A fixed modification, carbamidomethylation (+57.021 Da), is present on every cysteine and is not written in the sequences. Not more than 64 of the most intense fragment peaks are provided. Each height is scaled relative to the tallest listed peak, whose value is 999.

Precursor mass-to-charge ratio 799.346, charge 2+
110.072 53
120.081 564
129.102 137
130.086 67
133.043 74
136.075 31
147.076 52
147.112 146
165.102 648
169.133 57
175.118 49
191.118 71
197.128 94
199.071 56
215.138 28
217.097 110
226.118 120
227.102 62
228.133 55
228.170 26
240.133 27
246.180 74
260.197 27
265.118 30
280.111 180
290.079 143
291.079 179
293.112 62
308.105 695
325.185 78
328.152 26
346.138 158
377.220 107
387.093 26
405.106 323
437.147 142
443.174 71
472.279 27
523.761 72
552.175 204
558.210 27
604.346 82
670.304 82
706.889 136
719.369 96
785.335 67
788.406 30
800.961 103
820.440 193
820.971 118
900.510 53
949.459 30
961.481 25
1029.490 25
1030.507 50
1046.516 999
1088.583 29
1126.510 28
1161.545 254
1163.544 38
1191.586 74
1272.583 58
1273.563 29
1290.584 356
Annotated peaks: 120.081: immonium F; 129.102: y1-H2O; 130.086: y1-NH3; 133.043: immonium C(cam); 147.112: y1; 227.102: internal PE; 228.133: internal NL; 228.170: y2-H2O; 246.180: y2; 280.111: a2; 290.079: internal CE; 308.105: b2; 328.152: internal PET; 377.220: y3; 387.093: internal CED-H2O; 405.106: internal CED; 437.147: b3; 443.174: internal DPET; 523.761: y9++; 552.175: b4; 604.346: y5; 670.304: internal PETDNL; 719.369: y6; 949.459: y8; 1029.490: y9-NH3; 1046.516: y9; 1161.545: y10; 1272.583: y11-H2O; 1273.563: y11-NH3; 1290.584: y11
Rank 1: FCEDPETDNLMVK [99%]
Modifications: only the fixed ones | Elemental formula: C67H104N16O25S2 | Intensity explained: 64% | Bond coverage: 9 of 12 | Protein: Homeobox protein PKNOX1 (PKNOX1, P55347) | Taxon: Homo sapiens | Neutral mass: 1596.677 Da | Order not shown by the fragments: F1-C2, E6-T7, N9-L10

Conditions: Biological source: Homo sapiens. Fragmentation: HCD.